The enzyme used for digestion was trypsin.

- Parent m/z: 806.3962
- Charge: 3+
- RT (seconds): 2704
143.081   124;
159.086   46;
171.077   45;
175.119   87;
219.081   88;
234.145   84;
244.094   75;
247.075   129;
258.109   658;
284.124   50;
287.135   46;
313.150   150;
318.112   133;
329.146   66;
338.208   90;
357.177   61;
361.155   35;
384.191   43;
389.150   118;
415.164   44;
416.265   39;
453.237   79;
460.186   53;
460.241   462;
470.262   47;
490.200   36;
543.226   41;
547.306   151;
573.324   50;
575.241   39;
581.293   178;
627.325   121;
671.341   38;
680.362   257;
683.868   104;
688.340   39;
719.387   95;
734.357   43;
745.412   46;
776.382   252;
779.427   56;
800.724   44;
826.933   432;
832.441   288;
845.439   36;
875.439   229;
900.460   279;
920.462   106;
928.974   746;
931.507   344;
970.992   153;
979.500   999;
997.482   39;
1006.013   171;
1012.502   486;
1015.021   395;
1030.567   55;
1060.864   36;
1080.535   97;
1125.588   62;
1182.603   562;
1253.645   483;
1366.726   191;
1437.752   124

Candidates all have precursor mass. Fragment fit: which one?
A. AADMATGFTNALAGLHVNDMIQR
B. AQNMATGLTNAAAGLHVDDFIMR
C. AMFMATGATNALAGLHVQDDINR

A, that is, AADMATGFTNALAGLHVNDMIQR.

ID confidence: 99%
Fragment assignments: b2 143.081, y1 175.119, internal DM-28 219.081, internal DM 247.075, b3 258.109, internal TNA 287.135, internal ADM 318.112, internal VND 329.146, a4 361.155, b4 389.150, y3 416.265, b5 460.186, b6-18 543.226, y4 547.306, y11(2+) 627.325, y12(2+) 683.868, y13(2+) 719.387, y6 776.382, prec-17(3+) 800.724, y15(2+) 826.933, y7 875.439, y16(2+) 900.460, y17-17(2+) 920.462, y17(2+) 928.974, y18-17(2+) 970.992, y18(2+) 979.500, y19-18(2+) 1006.013, y8 1012.502, y19(2+) 1015.021, y20(2+) 1080.535, y9 1125.588, y10 1182.603, y11 1253.645, y12 1366.726, y13 1437.752